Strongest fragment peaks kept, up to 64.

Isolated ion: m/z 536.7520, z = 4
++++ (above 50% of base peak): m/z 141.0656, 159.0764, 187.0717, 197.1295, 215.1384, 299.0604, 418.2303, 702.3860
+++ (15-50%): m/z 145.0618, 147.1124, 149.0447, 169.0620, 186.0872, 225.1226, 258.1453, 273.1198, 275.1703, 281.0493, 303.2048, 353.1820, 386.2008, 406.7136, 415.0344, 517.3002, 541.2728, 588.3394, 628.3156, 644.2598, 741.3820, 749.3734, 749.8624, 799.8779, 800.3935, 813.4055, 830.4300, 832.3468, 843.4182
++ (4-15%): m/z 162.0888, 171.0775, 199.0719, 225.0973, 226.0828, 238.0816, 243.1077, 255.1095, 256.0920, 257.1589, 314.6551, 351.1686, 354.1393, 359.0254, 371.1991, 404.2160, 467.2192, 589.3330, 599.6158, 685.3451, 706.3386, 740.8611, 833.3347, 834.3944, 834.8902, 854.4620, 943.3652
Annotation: 147.1124 (y1) | 275.1703 (y2) | 404.2160 (y3) | 541.2728 (y4) | 628.3156 (y5) | 314.6551 (y5^2) | 741.3820 (y6) | 371.1991 (y6^2) | 854.4620 (y7) | 749.3734 (y12^2) | 799.8779 (y13^2) | 843.4182 (y14^2) | 187.0717 (b2) | 257.1589 (y2-H2O) | 258.1453 (y2-NH3) | 386.2008 (y3-H2O) | 740.8611 (y12-NH3^2) | 834.3944 (y14-H2O^2) | 834.8902 (y14-NH3^2) | 169.0620 (b2-H2O) | 256.0920 (b3-H2O) | 159.0764 (a2) | 255.1095 (internal SGQ-H2O) | 273.1198 (internal SGQ) | 354.1393 (internal SHE)
Match: GESGQSTN[+0.9840]REQDLLSHEQK (confidence 65%); GESGQSTNREQ[+0.9840]DLLSHEQK (confidence 20%); another sequence or form (confidence 15%)
The site of the modification is ambiguous.
Taxon: Homo sapiens | Precursor neutral mass: 2142.979 Da

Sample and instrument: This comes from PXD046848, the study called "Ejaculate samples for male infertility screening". The specimen is from Homo sapiens. Sample conditions: material: seminal plasma; clinical group: healthy normozoospermic fertile. Digested with trypsin. Source instrument: Q Exactive HF.